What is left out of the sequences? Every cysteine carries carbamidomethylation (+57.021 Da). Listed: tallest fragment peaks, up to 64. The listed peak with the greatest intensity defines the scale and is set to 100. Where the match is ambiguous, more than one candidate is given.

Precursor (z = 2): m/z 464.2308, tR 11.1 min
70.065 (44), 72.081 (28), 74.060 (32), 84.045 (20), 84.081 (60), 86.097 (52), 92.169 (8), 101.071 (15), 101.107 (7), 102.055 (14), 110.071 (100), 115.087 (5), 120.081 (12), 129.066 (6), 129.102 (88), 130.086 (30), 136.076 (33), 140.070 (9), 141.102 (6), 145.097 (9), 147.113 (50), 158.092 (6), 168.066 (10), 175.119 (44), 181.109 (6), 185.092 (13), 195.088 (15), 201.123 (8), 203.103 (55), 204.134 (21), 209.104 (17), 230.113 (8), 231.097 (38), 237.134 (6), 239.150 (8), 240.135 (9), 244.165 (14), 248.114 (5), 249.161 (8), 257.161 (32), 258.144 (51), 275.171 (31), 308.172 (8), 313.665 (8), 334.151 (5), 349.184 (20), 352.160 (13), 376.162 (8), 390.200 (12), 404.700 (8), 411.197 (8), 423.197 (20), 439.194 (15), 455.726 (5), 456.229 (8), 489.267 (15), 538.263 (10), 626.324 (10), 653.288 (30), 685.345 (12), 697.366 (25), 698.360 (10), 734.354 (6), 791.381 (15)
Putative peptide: TEAHVDQK
Probability: 99%
PTMs: none
Calculated monoisotopic mass: 926.4458 Da
Explained intensity: 67%
Neutral mass: 926.447 Da
Specificity: one end was not made by the enzyme
Fragment matches:
| m/z | ion |
|---|---|
| 147.11 | y1 |
| 275.17 | y2 |
| 390.20 | y3 |
| 489.27 | y4 |
| 626.32 | y5 |
| 313.67 | y5²⁺ |
| 697.37 | y6 |
| 349.18 | y6²⁺ |
| 231.10 | b2 |
| 439.19 | b4 |
| 538.26 | b5 |
| 653.29 | b6 |
| 129.10 | y1-H2O |
| 130.09 | y1-NH3 |
| 257.16 | y2-H2O |
| 258.14 | y2-NH3 |
| 404.70 | y7-H2O²⁺ |
| 74.06 | a1 |
| 203.10 | a2 |
| 411.20 | a4 |
| 181.11 | internal AH-CO |
| 209.10 | internal AH |
| 237.13 | internal HV |
| 308.17 | internal AHV |
| 352.16 | internal HVD |
| 423.20 | internal AHVD |
| 72.08 | immonium V |
| 84.05 | immonium E-H2O |
| 84.08 | immonium K-NH3 |
| 101.07 | immonium Q |
| 101.11 | immonium K |
| 102.06 | immonium E |
| 110.07 | immonium H |

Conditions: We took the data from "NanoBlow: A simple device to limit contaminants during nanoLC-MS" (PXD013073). The origin of the sample is Mus musculus. Sample details: material: brain tryptic digest; dose: 500 ng peptide injected. The digest was prepared with trypsin. The spectra come from Q Exactive, and fragmentation was by HCD.